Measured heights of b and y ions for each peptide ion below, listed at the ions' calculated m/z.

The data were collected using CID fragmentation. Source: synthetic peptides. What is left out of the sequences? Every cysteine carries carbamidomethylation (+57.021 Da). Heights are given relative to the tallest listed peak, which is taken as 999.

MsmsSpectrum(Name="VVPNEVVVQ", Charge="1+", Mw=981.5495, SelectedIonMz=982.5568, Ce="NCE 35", ions=[(539.2824, 180, "b5"), (638.3508, 430, "b6"), (737.4192, 709, "b7"), (784.4199, 989, "y7"), (836.4876, 999, "b8")])

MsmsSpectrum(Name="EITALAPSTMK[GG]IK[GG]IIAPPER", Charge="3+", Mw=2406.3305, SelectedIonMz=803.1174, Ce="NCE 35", ions=[(243.1339, 20, "b2"), (344.1816, 20, "b3"), (398.2398, 50, "y7^2+"), (401.2143, 20, "y3"), (415.2187, 80, "b4"), (498.2671, 919, "y4"), (519.3087, 70, "y8^2+"), (528.3028, 130, "b5"), (569.3042, 370, "y5"), (575.8508, 30, "y9^2+"), (599.3399, 290, "b6"), (629.3290, 20, "b11^2+"), (682.3882, 310, "y6"), (685.8710, 30, "b12^2+"), (696.3926, 20, "b7"), (696.9197, 70, "y10^2+"), (762.4399, 50, "y11^2+"), (783.4247, 40, "b8"), (795.4723, 140, "y7"), (812.9638, 30, "y12^2+"), (856.4798, 50, "y13^2+"), (863.4820, 70, "b14^2+"), (884.4724, 50, "b9"), (905.0062, 999, "y14^2+"), (920.0240, 110, "b15^2+"), (940.5248, 569, "y15^2+"), (955.5426, 410, "b16^2+"), (997.0668, 160, "y16^2+"), (1004.0690, 30, "b17^2+"), (1015.5129, 70, "b10"), (1032.5853, 240, "y17^2+"), (1037.6102, 50, "y8"), (1052.5953, 20, "b18^2+"), (1083.1091, 500, "y18^2+"), (1117.1167, 30, "b19^2+"), (1139.6512, 10, "y19^2+"), (1150.6942, 30, "y9"), (1257.6508, 20, "b11"), (1370.7349, 40, "b12")])

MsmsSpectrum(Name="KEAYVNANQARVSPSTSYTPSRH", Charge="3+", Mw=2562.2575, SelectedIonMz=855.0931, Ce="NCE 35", ions=[(258.1448, 20, "b2"), (312.1779, 20, "y2"), (329.1819, 20, "b3"), (474.7303, 20, "y8^2+"), (492.2453, 30, "b4"), (496.2627, 50, "y4"), (566.7727, 50, "y10^2+"), (591.3137, 70, "b5"), (597.3104, 40, "y5"), (610.2888, 20, "y11^2+"), (623.3204, 60, "b11^2+"), (659.8229, 20, "y12^2+"), (672.8546, 50, "b12^2+"), (705.3566, 20, "b6"), (716.3706, 110, "b13^2+"), (737.8735, 70, "y13^2+"), (760.3737, 60, "y6"), (764.8970, 20, "b14^2+"), (773.3920, 80, "y14^2+"), (776.3937, 30, "b7"), (808.4130, 50, "b15^2+"), (837.4213, 180, "y15^2+"), (847.4057, 30, "y7"), (894.4428, 170, "y16^2+"), (902.4528, 30, "b17^2+"), (929.9614, 200, "y17^2+"), (948.4534, 40, "y8"), (983.9845, 40, "b18^2+"), (986.9828, 799, "y18^2+"), (1018.4952, 10, "b9"), (1034.5083, 60, "b19^2+"), (1035.4854, 30, "y9"), (1036.5171, 609, "y19^2+"), (1083.0347, 20, "b20^2+"), (1089.5323, 10, "b10"), (1118.0487, 460, "y20^2+"), (1126.5508, 20, "b21^2+"), (1132.5382, 160, "y10"), (1153.5673, 999, "y21^2+"), (1204.6013, 80, "b22^2+"), (1218.0885, 899, "y22^2+"), (1219.5702, 240, "y11"), (1318.6385, 20, "y12"), (1431.7339, 20, "b13")])

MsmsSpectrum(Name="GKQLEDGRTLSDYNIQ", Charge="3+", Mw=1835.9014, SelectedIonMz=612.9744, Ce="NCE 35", ions=[(260.1605, 10, "y2"), (549.7988, 30, "b10^2+"), (555.2829, 10, "y9^2+"), (732.3599, 30, "b13^2+"), (789.3813, 190, "b14^2+"), (845.9234, 999, "b15^2+")])

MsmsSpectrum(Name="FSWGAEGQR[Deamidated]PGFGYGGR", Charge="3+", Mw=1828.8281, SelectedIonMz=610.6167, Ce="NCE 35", ions=[(226.6162, 10, "y4^2+"), (235.1077, 40, "b2"), (289.1619, 40, "y3"), (328.6612, 20, "y6^2+"), (357.1719, 10, "y7^2+"), (405.6983, 999, "y8^2+"), (421.1870, 40, "b3"), (452.2252, 60, "y4"), (478.2085, 30, "b4"), (484.2408, 200, "y9^2+"), (509.2467, 290, "y5"), (510.7303, 180, "b9^2+"), (548.2701, 20, "y10^2+"), (549.2456, 180, "b5"), (559.2567, 30, "b10^2+"), (576.7809, 380, "y11^2+"), (587.7675, 60, "b11^2+"), (641.3022, 160, "y12^2+"), (656.3151, 50, "y6"), (661.3016, 120, "b12^2+"), (676.8207, 70, "y13^2+"), (678.2882, 210, "b6"), (689.8124, 20, "b13^2+"), (705.3315, 180, "y14^2+"), (713.3365, 40, "y7"), (735.3097, 30, "b7"), (771.3441, 40, "b14^2+"), (798.3711, 190, "y15^2+"), (799.8548, 20, "b15^2+"), (810.3893, 599, "y8"), (841.8871, 30, "y16^2+"), (863.3682, 150, "b8"), (1020.4534, 190, "b9"), (1174.5276, 20, "b11")])

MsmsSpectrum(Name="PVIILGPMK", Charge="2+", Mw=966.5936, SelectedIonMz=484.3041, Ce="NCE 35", ions=[(197.1284, 260, "b2"), (310.2125, 150, "b3"), (375.2061, 40, "y3"), (423.2966, 140, "b4"), (432.2275, 330, "y4"), (536.3807, 160, "b5"), (545.3116, 190, "y5"), (593.4021, 40, "b6"), (658.3956, 320, "y6"), (771.4797, 999, "y7"), (821.4954, 30, "b8"), (870.5481, 70, "y8")])

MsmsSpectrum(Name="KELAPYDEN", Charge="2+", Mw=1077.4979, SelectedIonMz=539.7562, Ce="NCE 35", ions=[(258.1448, 50, "b2"), (262.1034, 20, "y2"), (371.2289, 110, "b3"), (377.1303, 40, "y3"), (409.2082, 20, "b7^2+"), (442.2660, 869, "b4"), (473.7295, 140, "b8^2+"), (637.2464, 999, "y5"), (702.3821, 110, "b6"), (708.2835, 140, "y6"), (817.4091, 90, "b7"), (821.3676, 20, "y7"), (946.4517, 320, "b8")])

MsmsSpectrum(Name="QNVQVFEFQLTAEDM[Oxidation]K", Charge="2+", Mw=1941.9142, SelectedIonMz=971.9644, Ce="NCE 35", ions=[(294.1482, 97, "y2"), (342.1772, 81, "b3"), (409.1751, 129, "y3"), (470.2358, 32, "b4"), (538.2177, 210, "y4"), (569.3042, 113, "b5"), (609.2549, 354, "y5"), (614.2817, 16, "y10^2+"), (710.3026, 483, "y6"), (716.3726, 81, "b6"), (801.3795, 64, "y13^2+"), (823.3866, 419, "y7"), (845.4152, 113, "b7"), (850.9136, 64, "y14^2+"), (907.9351, 48, "y15^2+"), (951.4452, 290, "y8"), (992.4836, 48, "b8"), (1098.5135, 516, "y9"), (1120.5422, 81, "b9"), (1227.5562, 532, "y10"), (1233.6262, 129, "b10"), (1334.6740, 129, "b11"), (1374.6246, 999, "y11"), (1405.7111, 48, "b12"), (1473.6930, 274, "y12"), (1534.7537, 81, "b13"), (1601.7516, 177, "y13"), (1649.7805, 81, "b14"), (1700.8199, 32, "y14"), (1796.8159, 16, "b15")])

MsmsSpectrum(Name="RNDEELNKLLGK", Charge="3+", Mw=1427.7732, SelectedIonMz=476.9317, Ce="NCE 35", ions=[(204.1343, 95, "y2"), (317.2183, 95, "y3"), (336.7238, 95, "y6^2+"), (386.1783, 238, "b3"), (393.2658, 238, "y7^2+"), (430.3024, 285, "y4"), (457.7871, 999, "y8^2+"), (500.2463, 95, "b8^2+"), (515.2208, 190, "b4"), (522.3084, 190, "y9^2+"), (556.7884, 238, "b9^2+"), (558.3973, 238, "y5"), (579.8219, 143, "y10^2+"), (613.3304, 143, "b10^2+"), (641.8411, 95, "b11^2+"), (644.2634, 476, "b5"), (672.4403, 238, "y6"), (757.3475, 143, "b6"), (871.3904, 95, "b7")])

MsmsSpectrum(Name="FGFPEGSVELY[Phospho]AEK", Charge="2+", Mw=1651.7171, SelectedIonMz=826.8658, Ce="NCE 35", ions=[(347.1925, 20, "y3"), (352.1656, 20, "b3"), (578.2609, 30, "b5"), (590.2222, 60, "y4"), (602.7603, 10, "y10^2+"), (635.2824, 20, "b6"), (651.2867, 999, "y11^2+"), (703.3062, 60, "y5"), (724.8209, 220, "y12^2+"), (753.3316, 30, "y13^2+"), (832.3488, 10, "y6"), (931.4172, 50, "y7"), (950.4254, 20, "b9"), (1018.4493, 40, "y8"), (1063.5095, 30, "b10"), (1075.4707, 130, "y9"), (1204.5133, 20, "y10"), (1301.5660, 220, "y11"), (1306.5392, 20, "b11"), (1377.5763, 10, "b12"), (1506.6189, 30, "b13")])

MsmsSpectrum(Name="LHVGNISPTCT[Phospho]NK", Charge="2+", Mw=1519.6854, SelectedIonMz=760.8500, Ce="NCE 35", ions=[(251.1503, 440, "b2"), (261.1557, 70, "y2"), (317.6872, 70, "b6^2+"), (350.2187, 340, "b3"), (361.2032, 10, "b7^2+"), (400.6541, 30, "y6^2+"), (407.2401, 70, "b4"), (442.1697, 60, "y3"), (444.1701, 20, "y7^2+"), (460.2534, 20, "b9^2+"), (500.7121, 70, "y8^2+"), (521.2831, 150, "b5"), (540.2687, 40, "b10^2+"), (557.7336, 30, "y9^2+"), (586.2443, 120, "y10^2+"), (602.2004, 120, "y4"), (630.7758, 90, "b11^2+"), (634.3671, 679, "b6"), (635.7785, 150, "y11^2+"), (687.7972, 40, "b12^2+"), (703.2480, 529, "y5"), (704.3080, 999, "y12^2+"), (721.3992, 519, "b7"), (800.3008, 390, "y6"), (818.4519, 30, "b8"), (887.3329, 549, "y7"), (919.4996, 60, "b9"), (1000.4169, 110, "y8"), (1079.5303, 80, "b10"), (1114.4598, 80, "y9"), (1171.4813, 400, "y10"), (1260.5442, 20, "b11"), (1270.5497, 420, "y11"), (1374.5872, 40, "b12")])

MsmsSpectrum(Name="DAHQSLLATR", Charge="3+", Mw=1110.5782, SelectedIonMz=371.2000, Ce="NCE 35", ions=[(174.1055, 40, "y3^2+"), (175.1190, 40, "y1"), (187.0713, 10, "b2"), (230.6475, 350, "y4^2+"), (270.1141, 30, "b5^2+"), (276.1666, 180, "y2"), (287.1896, 40, "y5^2+"), (324.1302, 10, "b3"), (326.6561, 759, "b6^2+"), (330.7056, 20, "y6^2+"), (347.2037, 999, "y3"), (383.1981, 709, "b7^2+"), (418.7167, 120, "b8^2+"), (452.1888, 20, "b4"), (460.2878, 899, "y4"), (463.2643, 70, "y8^2+"), (469.2405, 30, "b9^2+"), (498.7829, 40, "y9^2+"), (539.2208, 70, "b5"), (573.3719, 10, "y5"), (652.3049, 360, "b6"), (765.3890, 30, "b7")])

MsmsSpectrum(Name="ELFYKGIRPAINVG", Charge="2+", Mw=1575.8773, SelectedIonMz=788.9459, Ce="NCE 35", ions=[(243.1339, 50, "b2"), (289.1506, 20, "y3"), (390.2024, 100, "b3"), (512.8167, 60, "y10^2+"), (553.2657, 50, "b4"), (570.3246, 190, "y6"), (594.3484, 90, "y11^2+"), (644.8743, 70, "b11^2+"), (667.8826, 260, "y12^2+"), (681.3607, 40, "b5"), (701.8957, 370, "b12^2+"), (724.4246, 190, "y13^2+"), (726.4257, 380, "y7"), (738.3821, 70, "b6"), (751.4299, 559, "b13^2+"), (839.5098, 120, "y8"), (851.4662, 140, "b7"), (896.5312, 999, "y9"), (1007.5673, 330, "b8"), (1024.6262, 320, "y10"), (1175.6571, 50, "b10"), (1187.6896, 180, "y11"), (1288.7412, 70, "b11"), (1334.7579, 50, "y12"), (1402.7842, 20, "b12")])